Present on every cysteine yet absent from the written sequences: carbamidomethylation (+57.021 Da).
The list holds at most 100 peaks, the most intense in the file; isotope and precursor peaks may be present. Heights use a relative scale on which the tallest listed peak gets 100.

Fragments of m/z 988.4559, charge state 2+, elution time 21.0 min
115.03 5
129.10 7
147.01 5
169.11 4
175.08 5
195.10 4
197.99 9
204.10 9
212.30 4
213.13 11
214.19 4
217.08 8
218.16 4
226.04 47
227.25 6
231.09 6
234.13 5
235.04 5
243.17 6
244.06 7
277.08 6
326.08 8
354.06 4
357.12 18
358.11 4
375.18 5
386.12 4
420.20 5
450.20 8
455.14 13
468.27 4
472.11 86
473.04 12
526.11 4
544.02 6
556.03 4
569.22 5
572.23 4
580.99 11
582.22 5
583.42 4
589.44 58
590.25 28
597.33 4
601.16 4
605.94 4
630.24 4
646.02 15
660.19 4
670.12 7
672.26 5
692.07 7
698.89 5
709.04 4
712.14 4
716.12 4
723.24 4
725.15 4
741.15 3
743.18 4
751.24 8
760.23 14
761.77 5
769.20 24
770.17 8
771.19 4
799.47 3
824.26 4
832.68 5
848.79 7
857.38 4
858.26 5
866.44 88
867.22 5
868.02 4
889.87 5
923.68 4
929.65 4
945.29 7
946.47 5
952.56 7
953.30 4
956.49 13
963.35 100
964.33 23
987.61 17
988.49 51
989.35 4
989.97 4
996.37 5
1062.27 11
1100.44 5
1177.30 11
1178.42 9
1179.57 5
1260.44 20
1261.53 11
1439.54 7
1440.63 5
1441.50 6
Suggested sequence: MIPQMDPTVPSSSNATDGK, 0.99
Mass error: -2.7 ppm; Intensity explained: 28%; Bonds covered: 8 of 18; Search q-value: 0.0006
Ions assigned: 129.10 -> y1-H2O, 147.01 -> y1, 204.10 -> y2, 217.08 -> a2, 420.20 -> y4, 601.16 -> b5, 716.12 -> b6, 866.44 -> y9, 945.29 -> y10-H2O, 963.35 -> y10, 964.33 -> y10 isotope, 996.37 -> b9-NH3, 1062.27 -> y11, 1260.44 -> y13, 1261.53 -> y13 isotope

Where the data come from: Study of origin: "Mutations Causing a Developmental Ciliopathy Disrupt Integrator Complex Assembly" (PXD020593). Organisms in this study: Drosophila melanogaster and Homo sapiens. The peptides come from proteins digested with trypsin. Measurements were performed with Orbitrap Fusion as the instrument. Fragment tolerance: 0.5 m/z.